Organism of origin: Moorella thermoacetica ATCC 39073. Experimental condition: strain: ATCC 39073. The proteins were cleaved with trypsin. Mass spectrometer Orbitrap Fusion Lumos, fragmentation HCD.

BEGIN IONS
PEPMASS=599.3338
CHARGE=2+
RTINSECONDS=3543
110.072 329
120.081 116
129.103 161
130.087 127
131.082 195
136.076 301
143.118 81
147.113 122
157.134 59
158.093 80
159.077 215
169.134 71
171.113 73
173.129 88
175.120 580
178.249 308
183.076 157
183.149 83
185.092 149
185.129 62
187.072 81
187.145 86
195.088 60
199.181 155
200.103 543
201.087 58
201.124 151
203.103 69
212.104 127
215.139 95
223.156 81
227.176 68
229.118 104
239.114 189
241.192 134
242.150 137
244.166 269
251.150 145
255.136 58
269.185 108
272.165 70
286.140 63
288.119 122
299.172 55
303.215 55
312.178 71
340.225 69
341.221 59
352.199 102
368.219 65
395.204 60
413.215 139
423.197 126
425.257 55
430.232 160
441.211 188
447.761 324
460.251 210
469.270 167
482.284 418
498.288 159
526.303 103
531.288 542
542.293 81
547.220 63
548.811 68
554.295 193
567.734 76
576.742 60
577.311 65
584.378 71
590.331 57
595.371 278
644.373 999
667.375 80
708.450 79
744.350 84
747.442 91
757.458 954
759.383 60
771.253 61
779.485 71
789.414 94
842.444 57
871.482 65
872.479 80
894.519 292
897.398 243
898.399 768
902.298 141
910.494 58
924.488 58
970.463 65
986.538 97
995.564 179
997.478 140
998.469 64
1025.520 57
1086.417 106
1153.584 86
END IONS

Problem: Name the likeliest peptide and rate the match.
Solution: TTTHLLAGLDR
Estimated confidence: 99%

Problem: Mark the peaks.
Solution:
* 644.373 = y6
* 757.458 = y7
* 175.120 = y1
* 531.288 = y5
* 110.072 = imm. H
* 447.761 = y8^2
* 894.519 = y8
* 460.251 = y4
* 554.295 = b5
* 441.211 = b4
* 995.564 = y9
* 498.288 = y9^2
* 185.092 = b2-H2O
* 413.215 = a4
* 242.150 = int(LAG)
* 423.197 = b4-H2O
* 526.303 = a5
* 352.199 = int(THL)
* 667.375 = b6
* 158.093 = y1-NH3
* 203.103 = b2
* 548.811 = y10^2
* 286.140 = b3-H2O
* 590.331 = prec-H2O^2

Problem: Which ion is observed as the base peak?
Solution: The ion y6 accounts for m/z 644.373: the last 6 residues (LAGLDR), charge 1+.